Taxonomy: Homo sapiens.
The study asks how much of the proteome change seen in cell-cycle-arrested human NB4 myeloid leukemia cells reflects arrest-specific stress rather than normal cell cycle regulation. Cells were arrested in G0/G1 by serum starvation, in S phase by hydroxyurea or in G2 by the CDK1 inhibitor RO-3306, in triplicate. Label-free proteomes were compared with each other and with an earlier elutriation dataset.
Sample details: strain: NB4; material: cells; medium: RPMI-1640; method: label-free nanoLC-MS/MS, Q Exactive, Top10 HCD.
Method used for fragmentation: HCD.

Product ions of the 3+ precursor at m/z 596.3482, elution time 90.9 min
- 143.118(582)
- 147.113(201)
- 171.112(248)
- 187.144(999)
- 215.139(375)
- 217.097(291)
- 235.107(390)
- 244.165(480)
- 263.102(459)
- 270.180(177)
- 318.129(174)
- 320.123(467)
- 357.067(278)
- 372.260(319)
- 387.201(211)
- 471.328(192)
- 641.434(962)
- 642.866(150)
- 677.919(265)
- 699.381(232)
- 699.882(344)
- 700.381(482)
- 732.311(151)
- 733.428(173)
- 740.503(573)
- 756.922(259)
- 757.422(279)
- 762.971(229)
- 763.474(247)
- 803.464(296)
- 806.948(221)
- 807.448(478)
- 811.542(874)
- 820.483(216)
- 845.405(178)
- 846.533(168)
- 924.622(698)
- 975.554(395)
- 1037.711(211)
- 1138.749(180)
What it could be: {"FDGLSETILAVGLVKPK": "99%"}
Calculated mass: 1786.0240 Da
Matched intensity: 69%
Source protein: Nuclear pore complex protein Nup155 (NUP155, O75694)
Protein positions: 137-153
Protein's organism: Homo sapiens
Measured neutral mass: 1786.023 Da
Residues whose order the peaks leave open: S5-E6, G12-L13
What each peak is: internal-TI-CO (187.144) | y6 (641.434) | y8 (811.542) | y9 (924.622) | internal-GL-CO (143.118) | y7 (740.503) | y2 (244.165) | b3 (320.123) | b2 (263.102) | a2 (235.107) | internal-TI (215.139) | y3 (372.260) | y13(2+) (677.919) | internal-GL (171.112) | y15(2+)+i (763.474) | y15(2+) (762.971) | y16(2+) (820.483) | y10 (1037.711) | y1 (147.113) | y4 (471.328) | y11 (1138.749) | b8-H2O (845.405) | internal-VGL (270.180) | internal-SET (318.129)